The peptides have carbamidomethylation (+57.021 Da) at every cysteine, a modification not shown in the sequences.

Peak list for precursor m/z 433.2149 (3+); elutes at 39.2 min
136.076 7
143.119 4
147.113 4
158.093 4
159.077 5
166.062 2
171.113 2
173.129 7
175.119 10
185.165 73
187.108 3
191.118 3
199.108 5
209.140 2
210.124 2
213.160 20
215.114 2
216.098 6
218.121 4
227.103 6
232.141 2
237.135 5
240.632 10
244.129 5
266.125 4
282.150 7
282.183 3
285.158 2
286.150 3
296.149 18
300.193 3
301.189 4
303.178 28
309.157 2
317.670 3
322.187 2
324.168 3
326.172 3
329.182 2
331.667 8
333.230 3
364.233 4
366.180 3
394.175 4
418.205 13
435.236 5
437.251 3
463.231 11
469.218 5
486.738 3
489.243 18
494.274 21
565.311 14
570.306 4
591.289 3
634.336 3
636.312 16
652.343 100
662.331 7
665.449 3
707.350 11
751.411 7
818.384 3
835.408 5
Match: PEVHQAFADAGR
Match probability: 99%
Chemical formula: C56H84N18O18
Calculated monoisotopic mass: 1296.6211 Da
Share of listed intensity explained: 34%
Bond coverage: 10 of 11
Source protein: Gelsolin-like domain-containing protein (A0A8R1WEF7)
Precursor neutral mass: 1296.623 Da
Residues the ladder does not order: P1-E2
What each peak is: 158.093 y1-NH3; 175.119 y1; 199.108 a2; 215.114 y2-NH3; 227.103 b2; 232.141 y2; 286.150 y3-NH3; 296.149 b5^2+; 303.178 y3; 326.172 b3; 331.667 b6^2+; 366.180 EVH internal; 418.205 y4; 435.236 a4; 463.231 b4; 486.738 y9^2+; 489.243 y5; 591.289 b5; 634.336 a6; 636.312 y6; 662.331 b6; 707.350 y7; 818.384 y8-NH3; 835.408 y8

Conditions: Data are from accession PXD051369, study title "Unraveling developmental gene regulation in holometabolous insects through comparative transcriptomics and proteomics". Species sampled: Bombyx mori. The sample: material: whole animal; time: egg, freshly laid (white); stage: egg. The enzyme used for digestion was trypsin. For these measurements the instrument was Orbitrap Exploris 480 and fragmentation was done by HCD.